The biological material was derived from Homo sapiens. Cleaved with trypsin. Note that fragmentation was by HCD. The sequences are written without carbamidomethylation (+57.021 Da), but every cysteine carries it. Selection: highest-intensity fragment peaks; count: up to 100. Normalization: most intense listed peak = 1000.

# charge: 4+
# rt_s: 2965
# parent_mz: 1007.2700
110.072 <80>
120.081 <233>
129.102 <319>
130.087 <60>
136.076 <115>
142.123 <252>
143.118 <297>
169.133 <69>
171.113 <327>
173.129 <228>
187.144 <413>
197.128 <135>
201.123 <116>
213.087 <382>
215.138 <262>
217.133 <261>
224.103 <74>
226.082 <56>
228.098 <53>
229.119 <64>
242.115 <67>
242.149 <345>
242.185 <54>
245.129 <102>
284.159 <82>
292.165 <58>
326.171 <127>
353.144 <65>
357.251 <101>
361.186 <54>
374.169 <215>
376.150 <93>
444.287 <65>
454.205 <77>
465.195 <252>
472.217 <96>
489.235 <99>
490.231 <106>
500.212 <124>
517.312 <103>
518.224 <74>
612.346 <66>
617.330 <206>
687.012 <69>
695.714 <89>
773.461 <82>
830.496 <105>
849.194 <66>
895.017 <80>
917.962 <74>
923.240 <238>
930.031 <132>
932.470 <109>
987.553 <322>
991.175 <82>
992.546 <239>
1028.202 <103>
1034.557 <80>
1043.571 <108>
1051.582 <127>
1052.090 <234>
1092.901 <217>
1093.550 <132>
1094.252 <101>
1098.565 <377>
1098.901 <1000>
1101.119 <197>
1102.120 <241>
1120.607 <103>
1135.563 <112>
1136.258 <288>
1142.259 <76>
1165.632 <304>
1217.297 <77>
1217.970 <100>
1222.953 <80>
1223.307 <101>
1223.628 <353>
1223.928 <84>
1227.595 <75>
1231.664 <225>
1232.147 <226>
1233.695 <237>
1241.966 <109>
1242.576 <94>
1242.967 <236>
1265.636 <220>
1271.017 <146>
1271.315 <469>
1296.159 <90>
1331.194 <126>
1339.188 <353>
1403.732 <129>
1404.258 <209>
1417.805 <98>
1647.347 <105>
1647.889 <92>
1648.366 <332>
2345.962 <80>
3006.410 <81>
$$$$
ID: ITSGPFEPDLYKSEMEVQDAELKALLQSSASRKTQK picked at isotope +1 (confidence 90%)
PTMs: none; Molecular formula: C175H286N46O60S; Calculated monoisotopic mass: 4024.0463 Da; Taxon: Homo sapiens; Observed mass: 4025.051 Da (M+1 peak); Order not shown by the fragments: I1-T2, P5-E7, P8-K12, S13-M15, A20-L22, A24-L25, S28-A30, S31-K33, T34-K36
Peaks accounted for: 1098.901 = y29 3+ isotope, 187.144 = a2, 1098.565 = y29 3+, 1339.188 = y24 2+, 987.553 = y18 2+, 129.102 = y1-H2O, 1165.632 = y21 2+, 215.138 = b2, 992.546 = y9, 1233.695 = y11, 1052.090 = y19 2+ isotope, 120.081 = Imm-F, 374.169 = internal-PFE, 617.330 = internal-PDLYK, 1101.119 = y20 2+, 197.128 = b2-H2O, 930.031 = y17 2+, 1093.550 = b30 3+, 1051.582 = y19 2+, 326.171 = internal-PDL, 136.076 = Imm-Y, 1241.966 = y33 3+, 1647.347 = y29 2+, 1120.607 = y10, 489.235 = internal-PDLY, 1417.805 = y13, 284.159 = b3-H2O, 773.461 = y14 2+, 1222.953 = y32 3+, 1217.297 = b33 3+, 224.103 = internal-SGP-H2O, 242.115 = internal-SGP, 130.087 = y1-NH3